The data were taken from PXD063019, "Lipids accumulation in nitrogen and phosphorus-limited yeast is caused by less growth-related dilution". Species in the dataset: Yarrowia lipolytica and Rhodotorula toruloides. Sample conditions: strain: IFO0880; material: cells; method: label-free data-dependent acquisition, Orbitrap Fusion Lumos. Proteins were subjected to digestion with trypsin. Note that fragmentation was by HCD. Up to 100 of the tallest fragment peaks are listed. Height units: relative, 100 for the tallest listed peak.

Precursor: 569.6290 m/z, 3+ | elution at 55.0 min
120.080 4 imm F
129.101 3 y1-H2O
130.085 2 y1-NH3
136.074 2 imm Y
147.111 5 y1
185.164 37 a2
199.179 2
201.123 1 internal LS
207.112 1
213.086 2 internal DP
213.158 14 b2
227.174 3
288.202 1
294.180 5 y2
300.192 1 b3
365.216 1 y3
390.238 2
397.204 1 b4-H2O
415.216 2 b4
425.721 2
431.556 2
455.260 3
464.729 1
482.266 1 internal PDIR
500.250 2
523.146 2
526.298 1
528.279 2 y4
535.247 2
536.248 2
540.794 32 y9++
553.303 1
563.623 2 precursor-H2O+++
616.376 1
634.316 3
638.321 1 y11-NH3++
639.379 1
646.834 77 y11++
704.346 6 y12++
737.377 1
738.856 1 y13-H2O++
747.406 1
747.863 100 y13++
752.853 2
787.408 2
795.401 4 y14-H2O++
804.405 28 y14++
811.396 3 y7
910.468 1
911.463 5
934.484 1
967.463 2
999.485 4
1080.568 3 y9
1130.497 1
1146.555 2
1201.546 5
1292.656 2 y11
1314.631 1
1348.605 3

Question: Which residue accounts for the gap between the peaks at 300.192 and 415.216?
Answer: Observed 115.024, residue mass 115.027, matched to aspartate (D).

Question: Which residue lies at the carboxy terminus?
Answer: The residue is lysine (K).

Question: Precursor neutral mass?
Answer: 1705.865 Da, obtained as 3 × (m/z − 1.00728).

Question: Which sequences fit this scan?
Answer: {"VLSDPDIRPGEYAFK": "99%"}